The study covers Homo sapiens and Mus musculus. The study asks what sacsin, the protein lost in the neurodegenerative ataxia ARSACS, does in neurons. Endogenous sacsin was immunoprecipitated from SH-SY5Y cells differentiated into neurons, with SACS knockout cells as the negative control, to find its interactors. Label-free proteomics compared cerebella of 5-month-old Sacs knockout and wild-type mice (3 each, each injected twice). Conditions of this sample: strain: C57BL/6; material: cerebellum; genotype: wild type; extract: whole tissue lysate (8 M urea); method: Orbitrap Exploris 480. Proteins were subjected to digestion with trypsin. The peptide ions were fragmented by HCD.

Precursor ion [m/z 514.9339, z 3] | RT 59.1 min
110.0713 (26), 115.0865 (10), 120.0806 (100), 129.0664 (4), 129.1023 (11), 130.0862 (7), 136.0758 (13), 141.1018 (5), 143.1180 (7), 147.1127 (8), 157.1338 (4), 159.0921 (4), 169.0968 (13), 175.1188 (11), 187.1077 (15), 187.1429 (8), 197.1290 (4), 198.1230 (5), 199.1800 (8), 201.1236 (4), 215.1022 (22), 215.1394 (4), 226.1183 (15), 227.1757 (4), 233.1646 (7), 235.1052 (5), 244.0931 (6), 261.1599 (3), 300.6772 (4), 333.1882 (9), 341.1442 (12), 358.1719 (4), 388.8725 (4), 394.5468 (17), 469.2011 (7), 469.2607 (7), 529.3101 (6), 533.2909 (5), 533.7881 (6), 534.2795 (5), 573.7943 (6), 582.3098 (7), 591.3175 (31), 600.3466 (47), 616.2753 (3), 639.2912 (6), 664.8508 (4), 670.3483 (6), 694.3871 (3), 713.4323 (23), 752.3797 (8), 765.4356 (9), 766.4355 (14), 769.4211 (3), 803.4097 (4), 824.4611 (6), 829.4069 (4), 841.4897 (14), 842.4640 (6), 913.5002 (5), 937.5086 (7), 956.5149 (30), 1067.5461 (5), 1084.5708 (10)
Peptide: VDFPQDQLAT(-18.01)LTGR
ID confidence: 0.85
Could also be: none of these - 0.15
Modified residues: dehydration on T10; Elemental formula: C68H107N19O22; Precursor mass error: -2.5 ppm; Backbone bonds with an ion: 10 of 13; Protein match: Malate dehydrogenase, mitochondrial (Mdh2, P08249); Residues: 216-229; Protein's organism: Mus musculus; Order not shown by the fragments: V1-D2, T10-L11, T12-G13
Peak identities: 175.1188 y1 +R | 333.1882 y3 +TG | 529.3101 y5 +T(-18.01)L | 600.3466 y6 +A | 300.6772 y6²⁺ | 713.4323 y7 +L | 841.4897 y8 +Q | 956.5149 y9 +D | 1084.5708 y10 +Q | 591.3175 y11²⁺ +P | 394.5468 y11³⁺ | 664.8508 y12²⁺ +F | 215.1022 b2 +VD | 824.4611 y8-NH3 | 1067.5461 y10-NH3 | 533.7881 y10-H2O²⁺ | 534.2795 y10-NH3²⁺ | 582.3098 y11-H2O²⁺ | 187.1077 a2 | 187.1429 int LT-CO | 197.1290 int T(-18.01)L | 198.1230 int PQ-CO | 215.1394 int LT | 226.1183 int PQ | 244.0931 int QD | 341.1442 int PQD | 469.2011 int PQDQ | 120.0806 immonium F